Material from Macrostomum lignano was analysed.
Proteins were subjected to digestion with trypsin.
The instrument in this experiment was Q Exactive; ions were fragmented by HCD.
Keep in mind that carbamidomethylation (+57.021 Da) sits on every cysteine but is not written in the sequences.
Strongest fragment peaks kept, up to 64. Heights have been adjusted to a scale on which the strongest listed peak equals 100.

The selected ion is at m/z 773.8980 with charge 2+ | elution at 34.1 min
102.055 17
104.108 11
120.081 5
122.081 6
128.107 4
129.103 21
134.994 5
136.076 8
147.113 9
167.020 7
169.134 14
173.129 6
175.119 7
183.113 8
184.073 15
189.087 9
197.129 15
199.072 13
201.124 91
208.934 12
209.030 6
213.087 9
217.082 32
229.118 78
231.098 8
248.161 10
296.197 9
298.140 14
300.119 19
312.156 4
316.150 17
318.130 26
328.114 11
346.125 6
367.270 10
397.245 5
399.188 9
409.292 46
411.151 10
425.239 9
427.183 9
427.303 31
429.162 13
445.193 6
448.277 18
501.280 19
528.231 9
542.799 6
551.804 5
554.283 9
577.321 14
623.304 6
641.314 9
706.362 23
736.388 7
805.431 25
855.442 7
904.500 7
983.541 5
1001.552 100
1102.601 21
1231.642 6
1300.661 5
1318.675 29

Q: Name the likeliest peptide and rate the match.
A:
  VESETPVVEESLTK (near certain)

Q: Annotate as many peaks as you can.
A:
  102.06 imm. E
  129.10 y1-H2O+
  147.11 y1+
  169.13 internal PV-CO
  189.09 internal ES-CO
  197.13 internal PV
  199.07 internal ES-H2O
  201.12 a2+
  213.09 internal ET-H2O
  217.08 internal ES
  229.12 b2+
  231.10 internal ET
  248.16 y2+
  296.20 internal PVV
  298.14 b3-H2O+
  300.12 internal SET-H2O
  316.15 b3+
  318.13 internal SET
  328.11 internal ESE-H2O
  346.13 internal ESE
  397.25 internal TPVV
  425.24 internal PVVE
  427.18 b4-H2O+
  445.19 b4+
  448.28 y4+
  501.28 y9++
  528.23 b5-H2O+
  542.80 y10-H2O++
  551.80 y10++
  554.28 internal PVVEE
  577.32 y5+
  641.31 internal PVVEES
  706.36 y6+
  805.43 y7+
  904.50 y8+
  983.54 y9-H2O+
  1001.55 y9+
  1102.60 y10+
  1231.64 y11+
  1300.66 y12-H2O+
  1318.68 y12+

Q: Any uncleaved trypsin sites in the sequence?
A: Missed sites: 0.

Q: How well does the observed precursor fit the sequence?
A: The theoretical m/z is 773.8960, which gives an error of +2.6 ppm.

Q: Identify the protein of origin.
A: non-specific serine/threonine protein kinase (BOX15_Mlig034205g3, A0A267EX76), residues 658 to 671 (not unique: other genes encoding it, 1).

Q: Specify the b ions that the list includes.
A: b2, b3 and b4.